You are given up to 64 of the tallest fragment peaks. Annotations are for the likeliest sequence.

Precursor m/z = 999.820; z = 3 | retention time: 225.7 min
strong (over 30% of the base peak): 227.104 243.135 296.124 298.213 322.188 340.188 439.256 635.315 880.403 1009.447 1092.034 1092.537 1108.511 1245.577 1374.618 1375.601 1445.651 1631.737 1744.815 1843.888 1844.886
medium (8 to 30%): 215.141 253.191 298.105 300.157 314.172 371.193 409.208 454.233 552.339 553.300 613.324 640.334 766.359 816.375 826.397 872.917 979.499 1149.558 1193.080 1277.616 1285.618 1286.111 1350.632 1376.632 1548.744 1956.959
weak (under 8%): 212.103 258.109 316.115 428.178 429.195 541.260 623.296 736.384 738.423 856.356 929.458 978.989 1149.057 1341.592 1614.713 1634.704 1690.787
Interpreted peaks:
y13 1631.737
y12 1445.651
y5 635.315
y8 1009.447
y18++ isotope 1092.537
y10 1245.577
y11 1374.618
int PEI 340.188
y14 1744.815
int PEIV 439.256
int LE 243.135
int PE 227.104
b3 298.213
y15 isotope 1844.886
y18++ 1092.034
y9 1108.511
y7 880.403
y15 1843.888
y2 322.188
int LE-CO 215.141
y6 766.359
int PEIVI 552.339
y22++ 1286.111
y13++ 816.375
y19++ 1149.558
int EGE-H2O 298.105
y20++ 1193.080
int LEG 300.157
b6 613.324
y16 1956.959
y16++ isotope 979.499
y23++ 1350.632
y14++ 872.917
int PEIVIW 738.423
y16++ 978.989
y10++ 623.296
y13-NH3 1614.713
y23-H2O++ 1341.592
int EGE 316.115
Top hit: ALLEGESN(+0.98)PEIVIWAEHVENMPSEFR - 98%
Monoisotopic mass: 2996.4226 Da | Matched intensity: 82% | From protein: Synemin (SYNM, O15061) | Position in protein: 313-338 | Measured neutral mass: 2996.438 Da | Order not shown by the fragments: A1-L3, G5-E6, P9-E10, P22-E24, F25-R26

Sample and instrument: Biological source: Homo sapiens. Conditions of this sample: material: colon mucosa biopsy (sigmoid); clinical group: healthy control; method: nanoLC C18, Q Exactive Plus, positive DDA, label-free. The digesting enzyme was trypsin. Fragmentation was carried out by HCD.